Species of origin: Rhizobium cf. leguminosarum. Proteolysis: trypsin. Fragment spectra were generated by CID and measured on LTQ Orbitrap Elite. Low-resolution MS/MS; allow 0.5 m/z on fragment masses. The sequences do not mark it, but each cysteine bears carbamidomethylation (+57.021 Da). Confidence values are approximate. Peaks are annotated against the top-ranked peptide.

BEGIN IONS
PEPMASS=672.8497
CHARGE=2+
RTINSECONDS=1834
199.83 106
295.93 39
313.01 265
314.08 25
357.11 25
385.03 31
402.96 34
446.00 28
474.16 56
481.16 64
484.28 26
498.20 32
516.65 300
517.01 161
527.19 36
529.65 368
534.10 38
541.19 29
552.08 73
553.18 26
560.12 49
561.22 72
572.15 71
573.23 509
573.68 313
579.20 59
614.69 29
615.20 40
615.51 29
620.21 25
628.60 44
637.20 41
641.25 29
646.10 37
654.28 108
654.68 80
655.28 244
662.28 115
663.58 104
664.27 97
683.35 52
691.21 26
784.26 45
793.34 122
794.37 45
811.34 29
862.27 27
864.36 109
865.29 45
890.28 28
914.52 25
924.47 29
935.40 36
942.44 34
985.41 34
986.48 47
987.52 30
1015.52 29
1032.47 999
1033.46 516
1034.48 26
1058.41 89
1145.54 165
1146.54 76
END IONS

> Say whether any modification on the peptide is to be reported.
No modification to report.

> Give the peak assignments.
313.01 = b3, 474.16 = y4, 481.16 = b5, 516.65 = y10 2+, 561.22 = y5, 573.23 = y11 2+, 655.28 = a7, 662.28 = y6, 663.58 = precursor-H2O 2+, 683.35 = b7, 784.26 = b8, 793.34 = y7, 794.37 = y7 isotope, 864.36 = y8, 865.29 = y8 isotope, 924.47 = b10-H2O, 935.40 = y9, 942.44 = b10, 1015.52 = y10-NH3, 1032.47 = y10, 1033.46 = y10 isotope, 1145.54 = y11, 1146.54 = y11 isotope

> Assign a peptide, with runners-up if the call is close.
AQLPAAMTSAQQK (confidence 99%)